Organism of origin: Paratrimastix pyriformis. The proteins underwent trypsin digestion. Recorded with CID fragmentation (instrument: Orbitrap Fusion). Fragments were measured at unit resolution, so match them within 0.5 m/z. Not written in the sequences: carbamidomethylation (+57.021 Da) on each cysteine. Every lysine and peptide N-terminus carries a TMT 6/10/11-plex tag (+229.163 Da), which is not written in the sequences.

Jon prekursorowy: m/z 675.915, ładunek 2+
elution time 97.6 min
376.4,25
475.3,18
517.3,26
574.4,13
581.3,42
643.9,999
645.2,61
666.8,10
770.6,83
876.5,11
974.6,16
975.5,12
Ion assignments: 376.4 -> y1, 475.3 -> y2, 574.4 -> y3, 770.6 -> y5, 974.6 -> y7, 581.3 -> b3, 876.5 -> b6, 975.5 -> b7
Shortlist:
1. M(+15.99)GFPVVVK, probability 0.90
Modifications: oxidation on M1 | Matched intensity: 17% | Cleavages seen: 5 of 7 | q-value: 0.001 | Source protein: Acetyl-CoA synthetase (PAPYR_6378, A0ABQ8UIG0) | Location: 529-536 | Observed mass: 1349.815 Da | Order taken from the database: G2-F3, P4-V5